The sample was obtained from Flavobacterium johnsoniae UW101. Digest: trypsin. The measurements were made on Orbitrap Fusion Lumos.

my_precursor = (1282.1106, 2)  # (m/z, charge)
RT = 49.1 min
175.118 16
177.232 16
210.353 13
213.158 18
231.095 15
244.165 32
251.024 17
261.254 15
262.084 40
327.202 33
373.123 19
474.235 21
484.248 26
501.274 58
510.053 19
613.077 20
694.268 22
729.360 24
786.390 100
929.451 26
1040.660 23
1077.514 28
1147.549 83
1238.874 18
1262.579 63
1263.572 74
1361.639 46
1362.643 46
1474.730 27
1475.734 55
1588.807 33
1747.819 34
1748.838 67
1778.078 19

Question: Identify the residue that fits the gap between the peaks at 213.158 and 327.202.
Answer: The separation is 114.044, consistent with asparagine (N) at residue mass 114.043.

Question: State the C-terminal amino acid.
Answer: Arginine, symbol R.

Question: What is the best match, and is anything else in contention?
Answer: VLNM(+15.99)ADGVC(+57.02)LLVDAFE(+14.02)GPMPQTR [0.90]

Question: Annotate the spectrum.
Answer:
175.118,y1
213.158,b2
262.084,internal NM(+15.99)
327.202,b3
474.235,b4
484.248,y4-NH3
501.274,y4
729.360,y6
786.390,y7
929.451,y8
1147.549,y10
1262.579,y11
1263.572,y11+i
1361.639,y12
1362.643,y12+i
1474.730,y13
1747.819,y15

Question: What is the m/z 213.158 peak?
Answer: The signal at m/z 213.158 corresponds to b2, namely the first 2 residues (VL), charge 1+.

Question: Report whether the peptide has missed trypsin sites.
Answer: No.

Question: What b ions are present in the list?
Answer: b2, b3 and b4.